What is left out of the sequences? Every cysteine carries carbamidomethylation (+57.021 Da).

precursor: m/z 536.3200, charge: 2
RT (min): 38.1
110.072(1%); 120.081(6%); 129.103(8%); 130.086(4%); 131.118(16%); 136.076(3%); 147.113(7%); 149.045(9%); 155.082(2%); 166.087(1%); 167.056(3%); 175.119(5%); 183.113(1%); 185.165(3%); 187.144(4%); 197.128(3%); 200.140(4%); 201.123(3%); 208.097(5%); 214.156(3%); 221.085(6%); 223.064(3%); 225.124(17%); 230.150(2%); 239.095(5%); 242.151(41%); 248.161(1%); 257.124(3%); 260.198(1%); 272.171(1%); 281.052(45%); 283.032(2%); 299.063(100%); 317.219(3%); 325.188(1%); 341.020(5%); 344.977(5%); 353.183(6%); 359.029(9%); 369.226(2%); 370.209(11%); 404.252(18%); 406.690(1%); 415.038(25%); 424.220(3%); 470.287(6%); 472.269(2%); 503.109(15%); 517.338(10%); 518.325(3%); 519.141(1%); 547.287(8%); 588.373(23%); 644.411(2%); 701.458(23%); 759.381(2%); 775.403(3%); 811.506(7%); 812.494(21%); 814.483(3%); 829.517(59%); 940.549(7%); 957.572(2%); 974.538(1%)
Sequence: IQQLAISGLK selected as M+1
Confidence: 0.90
Modified residues: none | Chemical formula: C48H87N13O14
Marked peaks:
ion	m/z
y1-18	129.103
y1-17	130.086
y1	147.113
int(IS-18)	183.113
int(IS)	201.123
a2	214.156
b2-17	225.124
b2	242.151
int(QQ)	257.124
y2	260.198
y3	317.219
b3-17	353.183
b3	370.209
y4	404.252
y9-18^2+	470.287
y5	517.338
y6	588.373
y7	701.458
y8-18	811.506
y8-17	812.494
y8	829.517
y9-17	940.549
y9	957.572

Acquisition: The sample was prepared from Homo sapiens. The protease used was trypsin. Ions fragmented via HCD.